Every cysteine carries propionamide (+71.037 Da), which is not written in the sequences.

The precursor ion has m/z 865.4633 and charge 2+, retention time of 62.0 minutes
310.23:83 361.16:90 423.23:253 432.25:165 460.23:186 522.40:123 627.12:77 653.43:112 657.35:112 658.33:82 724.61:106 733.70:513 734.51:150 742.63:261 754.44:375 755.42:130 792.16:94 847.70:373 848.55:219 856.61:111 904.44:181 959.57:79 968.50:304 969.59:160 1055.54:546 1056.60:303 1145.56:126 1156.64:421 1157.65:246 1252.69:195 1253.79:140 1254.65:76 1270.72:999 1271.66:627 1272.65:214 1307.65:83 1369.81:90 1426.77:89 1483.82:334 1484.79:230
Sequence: FVGGVNTSTITMVLYK [99%]
Modifications: none
Molecular formula: C79H128N18O23S
Calculated mass: 1728.9120 Da
Precursor error: +0.0 ppm
Explained intensity: 77%
Backbone bonds with an ion: 13 of 15
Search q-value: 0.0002
Precursor neutral mass: 1728.912 Da
Residues whose order the peaks leave open: T9-I10, Y15-K16
Explained peaks: 310.23 -> y2+ | 361.16 -> b4+ | 423.23 -> y3+ | 432.25 -> a5+ | 460.23 -> b5+ | 522.40 -> y4+ | 627.12 -> y11-H2O++ | 653.43 -> y5+ | 657.35 -> b7-H2O+ | 742.63 -> y14++ | 754.44 -> y6+ | 755.42 -> y6+ 13C | 792.16 -> y15++ | 856.61 -> parent-H2O++ | 959.57 -> b10-NH3+ | 968.50 -> y8+ | 969.59 -> y8+ 13C | 1055.54 -> y9+ | 1056.60 -> y9+ 13C | 1156.64 -> y10+ | 1157.65 -> y10+ 13C | 1252.69 -> y11-H2O+ | 1253.79 -> y11-H2O+ 13C | 1270.72 -> y11+ | 1271.66 -> y11+ 13C | 1307.65 -> b13+ | 1369.81 -> y12+ | 1426.77 -> y13+ | 1483.82 -> y14+ | 1484.79 -> y14+ 13C

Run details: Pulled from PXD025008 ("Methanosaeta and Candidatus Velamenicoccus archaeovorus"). Sample conditions: run type: fraction series; organism: Methanosaeta and Candidatus Velamenicoccus archaeovorus (enrichment culture); material: cells; medium: methanogenic medium with limonene as carbon source; extract: 10 000 S pellet (10kS cells); fraction: gel slice 02. Digestion of the proteins employed trypsin. MS/MS on LTQ Orbitrap Velos, fragmentation by CID. Fragment masses are of low resolution, good to about 0.5 m/z.